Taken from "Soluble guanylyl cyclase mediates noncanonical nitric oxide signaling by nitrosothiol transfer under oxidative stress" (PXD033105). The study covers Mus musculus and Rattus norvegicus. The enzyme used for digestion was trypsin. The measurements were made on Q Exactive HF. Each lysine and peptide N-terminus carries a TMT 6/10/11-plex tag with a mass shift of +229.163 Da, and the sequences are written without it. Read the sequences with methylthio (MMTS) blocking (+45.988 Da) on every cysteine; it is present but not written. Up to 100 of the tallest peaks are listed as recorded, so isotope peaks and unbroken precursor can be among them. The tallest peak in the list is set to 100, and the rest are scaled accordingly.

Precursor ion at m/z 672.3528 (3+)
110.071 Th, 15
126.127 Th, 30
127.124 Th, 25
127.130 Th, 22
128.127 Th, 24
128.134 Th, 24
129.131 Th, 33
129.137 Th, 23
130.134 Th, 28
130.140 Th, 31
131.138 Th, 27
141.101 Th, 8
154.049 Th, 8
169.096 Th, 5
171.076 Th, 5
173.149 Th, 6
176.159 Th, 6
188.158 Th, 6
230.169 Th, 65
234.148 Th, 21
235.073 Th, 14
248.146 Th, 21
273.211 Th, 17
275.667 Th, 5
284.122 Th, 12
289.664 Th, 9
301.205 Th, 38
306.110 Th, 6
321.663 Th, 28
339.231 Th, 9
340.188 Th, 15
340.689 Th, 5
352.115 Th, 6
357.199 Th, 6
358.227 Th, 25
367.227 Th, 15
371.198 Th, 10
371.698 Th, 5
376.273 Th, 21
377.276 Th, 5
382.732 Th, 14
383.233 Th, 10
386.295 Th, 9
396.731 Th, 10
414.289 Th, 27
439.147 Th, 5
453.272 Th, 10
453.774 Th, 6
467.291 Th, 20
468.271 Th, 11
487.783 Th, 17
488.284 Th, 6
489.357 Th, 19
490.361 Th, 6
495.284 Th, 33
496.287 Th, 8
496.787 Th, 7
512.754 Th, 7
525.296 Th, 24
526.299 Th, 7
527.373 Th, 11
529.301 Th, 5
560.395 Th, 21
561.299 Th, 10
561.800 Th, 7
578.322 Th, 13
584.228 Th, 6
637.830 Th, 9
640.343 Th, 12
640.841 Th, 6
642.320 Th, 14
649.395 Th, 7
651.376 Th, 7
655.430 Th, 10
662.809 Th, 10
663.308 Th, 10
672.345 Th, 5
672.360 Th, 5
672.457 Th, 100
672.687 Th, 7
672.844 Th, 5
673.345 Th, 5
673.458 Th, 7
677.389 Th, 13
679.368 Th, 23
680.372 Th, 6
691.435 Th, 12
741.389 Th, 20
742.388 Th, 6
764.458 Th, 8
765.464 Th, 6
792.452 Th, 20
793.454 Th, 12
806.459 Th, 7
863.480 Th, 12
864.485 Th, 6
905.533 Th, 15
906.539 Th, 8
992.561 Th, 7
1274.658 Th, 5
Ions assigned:
110.071 imm H
126.127 reporter
127.124 reporter
127.130 reporter
128.127 reporter
128.134 reporter
129.131 reporter
129.137 reporter
130.134 reporter
130.140 reporter
131.138 reporter
230.169 intact tag
248.146 b3++
273.211 a1
284.122 internal PAD
301.205 b1
321.663 b4++
358.227 b2
371.198 b5++
371.698 b5++ 13C
376.273 y1
377.276 y1 13C
467.291 a3
489.357 y2
490.361 y2 13C
495.284 b3
496.287 b3 13C
512.754 b8++
560.395 y3
578.322 b4-CH4SO
584.228 internal PADQGD
637.830 y10++
642.320 b4
662.809 b11++
663.308 b11++ 13C
672.345 precursor+++
677.389 b5-CH4SO
691.435 y4
741.389 b5
742.388 b5 13C
806.459 y5
863.480 y6
864.485 y6 13C
1274.658 y10
Suggested sequence: AGHM[+15.9949]VPADQGDMALK (confidence 99%)
Mods: oxidation on M4; Theoretical neutral mass: 2014.0382 Da; Precursor error: -0.8 ppm; Bond coverage: 12 of 14; Source protein: Retinoid-inducible serine carboxypeptidase (Scpep1, Q920A6); Protein positions: 429-443; Neutral mass: 2014.037 Da; Order not fixed by the main ion series: P6-D8